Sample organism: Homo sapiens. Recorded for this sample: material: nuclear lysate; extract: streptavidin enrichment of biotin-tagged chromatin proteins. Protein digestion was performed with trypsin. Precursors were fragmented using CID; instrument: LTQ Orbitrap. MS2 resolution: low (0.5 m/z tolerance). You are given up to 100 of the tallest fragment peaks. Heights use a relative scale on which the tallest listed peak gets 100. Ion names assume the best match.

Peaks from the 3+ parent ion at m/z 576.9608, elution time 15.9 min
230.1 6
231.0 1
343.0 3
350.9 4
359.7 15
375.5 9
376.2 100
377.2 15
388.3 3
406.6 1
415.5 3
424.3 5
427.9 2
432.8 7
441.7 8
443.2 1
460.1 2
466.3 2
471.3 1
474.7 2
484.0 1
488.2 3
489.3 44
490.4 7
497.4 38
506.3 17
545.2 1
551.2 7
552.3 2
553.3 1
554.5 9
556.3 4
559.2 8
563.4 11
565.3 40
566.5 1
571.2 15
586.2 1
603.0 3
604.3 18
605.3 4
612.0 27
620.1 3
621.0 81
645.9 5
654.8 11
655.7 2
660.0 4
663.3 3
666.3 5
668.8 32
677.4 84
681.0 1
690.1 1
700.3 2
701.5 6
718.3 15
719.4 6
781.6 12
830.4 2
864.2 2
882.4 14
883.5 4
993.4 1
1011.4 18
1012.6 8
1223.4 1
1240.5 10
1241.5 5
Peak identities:
376.2: y_1
489.3: y_2
604.3: y_3
718.3: y_4
359.7: y_4++
424.3: y_5++
388.3: b_2
551.2: b_3
666.3: b_4
882.4: b_6
441.7: b_6++
1011.4: b_7
506.3: b_7++
563.4: b_8++
1240.5: b_9
621.0: b_9++
677.4: b_10++
700.3: y_4-H2O
830.4: y_5-NH3
432.8: b_6-H2O++
497.4: b_7-H2O++
668.8: b_10-H2O++
571.2: p-H2O+++
377.2: y_1 13C
490.4: y_2 13C
552.3: b_3 13C
605.3: y_3 13C
719.4: y_4 13C
883.5: b_6 13C
1012.6: b_7 13C
1241.5: b_9 13C
Ranking:
* (tmt)-SAYDDTENDLK(tmt) 0.99
Modifications: a TMT 6/10/11-plex tag on the N-terminus and a TMT 6/10/11-plex tag on K11
Error: -0.8 ppm
Explained intensity: 76%
Cleavages seen: 8 of 10
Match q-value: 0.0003
Order taken from the database: S1-A2, D5-T6